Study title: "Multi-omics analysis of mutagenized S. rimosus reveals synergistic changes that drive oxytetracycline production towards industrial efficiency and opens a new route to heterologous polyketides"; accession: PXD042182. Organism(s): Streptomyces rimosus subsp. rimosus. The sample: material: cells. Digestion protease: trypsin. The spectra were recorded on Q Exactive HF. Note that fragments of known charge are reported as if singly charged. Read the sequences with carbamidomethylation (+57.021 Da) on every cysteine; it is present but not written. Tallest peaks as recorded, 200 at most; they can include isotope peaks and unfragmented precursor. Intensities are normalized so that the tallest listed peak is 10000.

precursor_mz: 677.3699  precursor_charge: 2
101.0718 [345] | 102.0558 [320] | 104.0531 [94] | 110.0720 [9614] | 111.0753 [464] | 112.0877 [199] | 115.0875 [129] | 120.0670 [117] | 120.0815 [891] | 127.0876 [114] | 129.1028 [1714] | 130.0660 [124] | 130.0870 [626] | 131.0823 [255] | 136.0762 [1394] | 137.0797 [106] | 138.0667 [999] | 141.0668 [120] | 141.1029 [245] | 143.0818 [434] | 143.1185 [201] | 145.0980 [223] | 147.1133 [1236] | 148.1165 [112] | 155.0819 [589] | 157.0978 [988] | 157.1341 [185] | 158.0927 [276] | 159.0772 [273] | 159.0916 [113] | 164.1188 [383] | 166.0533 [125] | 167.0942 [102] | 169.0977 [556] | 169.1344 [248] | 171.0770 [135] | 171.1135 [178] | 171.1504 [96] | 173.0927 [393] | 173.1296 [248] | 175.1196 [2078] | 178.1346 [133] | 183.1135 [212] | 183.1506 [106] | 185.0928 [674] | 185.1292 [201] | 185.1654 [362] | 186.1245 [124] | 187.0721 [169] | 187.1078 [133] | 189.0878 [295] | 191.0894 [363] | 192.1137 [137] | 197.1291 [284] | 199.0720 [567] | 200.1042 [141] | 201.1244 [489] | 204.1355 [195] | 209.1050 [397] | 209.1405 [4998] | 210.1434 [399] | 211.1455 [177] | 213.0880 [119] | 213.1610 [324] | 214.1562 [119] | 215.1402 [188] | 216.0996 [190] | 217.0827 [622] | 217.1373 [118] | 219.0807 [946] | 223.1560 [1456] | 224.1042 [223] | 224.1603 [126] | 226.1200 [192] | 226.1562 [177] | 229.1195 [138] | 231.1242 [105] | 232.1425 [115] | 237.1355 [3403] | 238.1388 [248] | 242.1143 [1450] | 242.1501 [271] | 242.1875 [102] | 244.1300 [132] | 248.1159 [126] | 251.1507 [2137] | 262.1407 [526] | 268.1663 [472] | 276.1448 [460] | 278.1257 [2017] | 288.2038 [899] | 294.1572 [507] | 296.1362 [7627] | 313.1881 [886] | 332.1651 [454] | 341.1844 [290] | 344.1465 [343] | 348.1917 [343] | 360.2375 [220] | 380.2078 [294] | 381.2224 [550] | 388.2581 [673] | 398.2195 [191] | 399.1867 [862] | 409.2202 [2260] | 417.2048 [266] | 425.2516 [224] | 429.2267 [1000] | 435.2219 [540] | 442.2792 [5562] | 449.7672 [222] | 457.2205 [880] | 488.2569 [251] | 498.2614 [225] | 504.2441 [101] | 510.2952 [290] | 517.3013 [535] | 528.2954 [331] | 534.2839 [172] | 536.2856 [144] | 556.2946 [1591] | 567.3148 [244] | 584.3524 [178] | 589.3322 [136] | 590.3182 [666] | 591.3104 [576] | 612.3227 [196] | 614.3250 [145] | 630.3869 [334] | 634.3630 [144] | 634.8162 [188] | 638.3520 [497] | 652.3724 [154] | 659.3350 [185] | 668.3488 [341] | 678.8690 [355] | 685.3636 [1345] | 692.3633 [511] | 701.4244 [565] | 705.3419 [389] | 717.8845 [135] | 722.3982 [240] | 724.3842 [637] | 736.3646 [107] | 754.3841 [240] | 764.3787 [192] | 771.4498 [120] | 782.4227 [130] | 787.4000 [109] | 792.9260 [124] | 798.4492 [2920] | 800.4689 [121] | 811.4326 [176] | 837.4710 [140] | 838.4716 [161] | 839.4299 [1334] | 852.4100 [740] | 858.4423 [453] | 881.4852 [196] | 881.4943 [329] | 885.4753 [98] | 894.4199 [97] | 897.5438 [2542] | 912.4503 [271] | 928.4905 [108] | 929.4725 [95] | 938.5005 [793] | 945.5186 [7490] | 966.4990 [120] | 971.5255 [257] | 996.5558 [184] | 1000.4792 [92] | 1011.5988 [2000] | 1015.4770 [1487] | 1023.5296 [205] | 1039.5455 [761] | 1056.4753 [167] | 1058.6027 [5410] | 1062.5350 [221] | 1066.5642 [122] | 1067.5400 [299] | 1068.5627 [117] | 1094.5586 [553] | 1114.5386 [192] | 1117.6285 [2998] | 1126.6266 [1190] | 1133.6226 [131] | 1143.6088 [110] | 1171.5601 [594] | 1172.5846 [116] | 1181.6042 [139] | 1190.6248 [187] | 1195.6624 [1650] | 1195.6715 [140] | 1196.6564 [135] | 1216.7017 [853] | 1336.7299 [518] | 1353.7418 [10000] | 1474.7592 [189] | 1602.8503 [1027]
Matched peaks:
175.1196: y(1) +R
288.2038: y(2) +L
442.2792: y(4) +GP
685.3636: y(6) +QD
798.4492: y(7) +L
945.5186: y(8) +F
1058.6027: y(9) +L
1195.6624: y(10) +H
159.0772: b(2) +SA
296.1362: b(3) +H
409.2202: b(4) +L
556.2946: b(5) +F
590.3182: b(11)²⁺
158.0927: y(1)-NH3
425.2516: y(4)-NH3
928.4905: y(8)-NH3
589.3322: y(10)-H2O²⁺
141.0668: b(2)-H2O
278.1257: b(3)-H2O
131.0823: a(2)
528.2954: a(5)
127.0876: internal-GP-CO
155.0819: internal-GP
183.1506: internal-PL-CO
209.1050: internal-AH
211.1455: internal-PL
214.1562: internal-LQ-CO
223.1560: internal-HL-CO
242.1501: internal-LQ
251.1507: internal-HL
268.1663: internal-GPL
398.2195: internal-HLF
504.2441: internal-FLQD
101.0718: imm(Q)
110.0720: imm(H)
112.0877: imm(R-NH3)
120.0815: imm(F)
111.0753: imm(H)+i
224.1603: internal-HL-CO+i
1196.6564: y(10)+i
Peptide: SAHLFLQDGPLR - confident
Elemental formula: C61H96N18O17
Precursor mass error: +3.8 ppm
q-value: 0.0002